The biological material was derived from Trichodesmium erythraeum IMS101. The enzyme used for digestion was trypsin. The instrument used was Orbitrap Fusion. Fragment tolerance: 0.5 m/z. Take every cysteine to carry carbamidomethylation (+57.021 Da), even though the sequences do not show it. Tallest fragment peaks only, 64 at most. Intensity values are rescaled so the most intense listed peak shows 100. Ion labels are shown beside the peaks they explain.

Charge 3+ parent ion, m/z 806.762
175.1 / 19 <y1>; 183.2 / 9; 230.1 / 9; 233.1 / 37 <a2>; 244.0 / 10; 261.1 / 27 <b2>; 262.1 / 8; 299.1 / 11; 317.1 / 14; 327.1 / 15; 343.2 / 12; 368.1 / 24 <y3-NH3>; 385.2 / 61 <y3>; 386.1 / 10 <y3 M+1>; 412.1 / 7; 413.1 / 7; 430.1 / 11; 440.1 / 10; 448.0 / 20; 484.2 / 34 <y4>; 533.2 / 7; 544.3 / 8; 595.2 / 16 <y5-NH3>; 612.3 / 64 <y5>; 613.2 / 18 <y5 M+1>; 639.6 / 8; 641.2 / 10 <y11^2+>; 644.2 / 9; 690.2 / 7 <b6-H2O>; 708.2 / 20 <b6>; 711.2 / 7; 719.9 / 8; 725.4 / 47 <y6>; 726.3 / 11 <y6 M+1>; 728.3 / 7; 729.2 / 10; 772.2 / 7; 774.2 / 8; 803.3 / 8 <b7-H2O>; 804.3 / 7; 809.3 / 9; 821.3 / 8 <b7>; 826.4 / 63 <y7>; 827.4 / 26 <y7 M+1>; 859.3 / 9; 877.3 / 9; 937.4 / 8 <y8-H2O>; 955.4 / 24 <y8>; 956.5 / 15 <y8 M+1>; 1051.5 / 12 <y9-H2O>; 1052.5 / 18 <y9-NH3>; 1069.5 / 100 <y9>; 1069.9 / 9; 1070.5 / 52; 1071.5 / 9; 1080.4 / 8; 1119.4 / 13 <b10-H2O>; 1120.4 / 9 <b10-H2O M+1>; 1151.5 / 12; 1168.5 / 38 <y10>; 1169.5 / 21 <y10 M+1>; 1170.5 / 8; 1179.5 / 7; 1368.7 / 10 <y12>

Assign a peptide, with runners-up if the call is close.
IFMSNDITQSLVNETIQVPIR
Probability correct: 99%